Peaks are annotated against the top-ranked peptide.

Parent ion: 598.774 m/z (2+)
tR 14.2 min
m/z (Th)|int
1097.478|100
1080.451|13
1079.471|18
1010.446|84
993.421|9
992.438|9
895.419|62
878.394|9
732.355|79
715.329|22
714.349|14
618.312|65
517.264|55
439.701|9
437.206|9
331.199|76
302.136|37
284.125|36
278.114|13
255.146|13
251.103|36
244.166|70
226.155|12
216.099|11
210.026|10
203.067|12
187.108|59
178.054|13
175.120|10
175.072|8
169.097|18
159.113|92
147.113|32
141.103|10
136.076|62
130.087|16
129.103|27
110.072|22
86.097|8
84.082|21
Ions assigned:
147.113 y1
244.166 y2
331.199 y3
517.264 y5
618.312 y6
732.355 y7
895.419 y8
1010.446 y9
1097.478 y10
187.108 b2
302.136 b3
129.103 y1-H2O
130.087 y1-NH3
226.155 y2-H2O
714.349 y7-H2O
715.329 y7-NH3
878.394 y8-NH3
439.701 y8-NH3 2+
992.438 y9-H2O
993.421 y9-NH3
1079.471 y10-H2O
1080.451 y10-NH3
169.097 b2-H2O
284.125 b3-H2O
159.113 a2
175.072 int. SD-CO
203.067 int. SD
216.099 int. NT
278.114 int. YN
84.082 immonium K-NH3
136.076 immonium Y
Rank 1: VSDYNTGESPK [almost certain]
Modified residues: none
Chemical formula: C50H77N13O21
Calculated monoisotopic mass: 1195.5357 Da
Cleavages seen: 9 of 10
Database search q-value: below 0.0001
Source protein: Alpha-1,2-galactosyltransferase (FUG_LOCUS72902, A0A2H3GDY4)
Protein positions: 108-118
Residues whose order the peaks leave open: G7-E8

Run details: The sample originates from Fusarium graminearum. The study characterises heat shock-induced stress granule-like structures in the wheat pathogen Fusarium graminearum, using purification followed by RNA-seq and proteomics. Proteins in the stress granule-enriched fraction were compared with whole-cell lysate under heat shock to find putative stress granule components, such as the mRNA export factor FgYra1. Sample conditions: extract: stress granule-enriched fraction. The digestion used trypsin. Instrument = Q Exactive.